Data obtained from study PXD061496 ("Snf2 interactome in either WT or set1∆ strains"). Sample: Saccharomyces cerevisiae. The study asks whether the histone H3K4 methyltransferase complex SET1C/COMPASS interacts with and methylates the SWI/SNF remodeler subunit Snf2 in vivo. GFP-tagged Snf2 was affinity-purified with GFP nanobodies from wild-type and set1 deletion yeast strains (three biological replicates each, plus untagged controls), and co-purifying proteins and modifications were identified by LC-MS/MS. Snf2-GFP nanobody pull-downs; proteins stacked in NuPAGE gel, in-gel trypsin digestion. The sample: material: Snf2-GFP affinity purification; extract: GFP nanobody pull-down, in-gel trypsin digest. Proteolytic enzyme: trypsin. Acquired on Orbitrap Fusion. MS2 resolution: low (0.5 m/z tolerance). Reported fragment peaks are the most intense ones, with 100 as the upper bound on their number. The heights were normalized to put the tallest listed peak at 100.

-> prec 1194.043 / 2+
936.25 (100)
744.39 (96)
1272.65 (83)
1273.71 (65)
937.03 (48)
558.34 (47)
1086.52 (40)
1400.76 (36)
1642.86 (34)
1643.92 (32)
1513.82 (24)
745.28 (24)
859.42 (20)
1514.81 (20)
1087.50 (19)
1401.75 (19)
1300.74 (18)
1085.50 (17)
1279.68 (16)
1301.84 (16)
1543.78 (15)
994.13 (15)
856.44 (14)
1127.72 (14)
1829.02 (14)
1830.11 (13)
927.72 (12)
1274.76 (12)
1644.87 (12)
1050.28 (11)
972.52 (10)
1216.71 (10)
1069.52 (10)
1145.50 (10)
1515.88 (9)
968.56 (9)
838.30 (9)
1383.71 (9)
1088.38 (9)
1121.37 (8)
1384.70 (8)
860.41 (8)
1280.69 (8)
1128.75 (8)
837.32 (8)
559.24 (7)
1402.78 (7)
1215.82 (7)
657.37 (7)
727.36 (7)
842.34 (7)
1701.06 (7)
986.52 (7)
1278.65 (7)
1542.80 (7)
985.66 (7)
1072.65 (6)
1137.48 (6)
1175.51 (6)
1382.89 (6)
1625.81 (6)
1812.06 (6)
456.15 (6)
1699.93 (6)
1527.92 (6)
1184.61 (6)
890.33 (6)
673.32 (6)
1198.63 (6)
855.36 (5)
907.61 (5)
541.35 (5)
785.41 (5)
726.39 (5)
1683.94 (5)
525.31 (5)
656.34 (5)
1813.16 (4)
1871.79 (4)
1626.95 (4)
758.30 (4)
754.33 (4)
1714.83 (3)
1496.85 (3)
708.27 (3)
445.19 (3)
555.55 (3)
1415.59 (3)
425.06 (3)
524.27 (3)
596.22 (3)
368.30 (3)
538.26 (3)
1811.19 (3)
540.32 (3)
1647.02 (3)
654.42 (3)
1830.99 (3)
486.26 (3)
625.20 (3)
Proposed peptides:
- SEAIDGNGEIKGENIDADNDGPR with an M+1 precursor (98%)
Mods: none
Theoretical neutral mass: 2385.0680 Da
Bonds covered: 14 of 22
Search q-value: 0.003
From protein: Transcription regulatory protein SNF2 (SNF2, P22082)
Position in protein: 1395-1417
Peak labels: 540.32 -> y5-H2O, 541.35 -> y5-NH3, 558.34 -> y5, 559.24 -> y5 M+1, 656.34 -> y6-NH3, 673.32 -> y6, 744.39 -> y7 or b8, 842.34 -> y8-NH3, 855.36 -> b9-H2O, 856.44 -> b9-NH3, 859.42 -> y8, 860.41 -> y8 M+1, 907.61 -> y17++, 936.25 -> y18++, 968.56 -> b10-H2O, 972.52 -> y9, 986.52 -> b10, 1050.28 -> y20++, 1069.52 -> y10-NH3, 1085.50 -> y21++, 1086.52 -> y10, 1087.50 -> y10 M+1, 1184.61 -> prec-H2O++, 1198.63 -> y11-NH3, 1272.65 -> y12, 1273.71 -> y12 M+1, 1300.74 -> b13, 1301.84 -> b13 M+1, 1383.71 -> y13-NH3, 1384.70 -> y13-NH3 M+1, 1400.76 -> y13, 1401.75 -> y13 M+1, 1496.85 -> y14-NH3, 1513.82 -> y14, 1514.81 -> y14 M+1, 1527.92 -> b15, 1642.86 -> y15, 1643.92 -> y15 M+1, 1699.93 -> y16, 1701.06 -> y16 M+1, 1829.02 -> b18, 1830.11 -> b18 M+1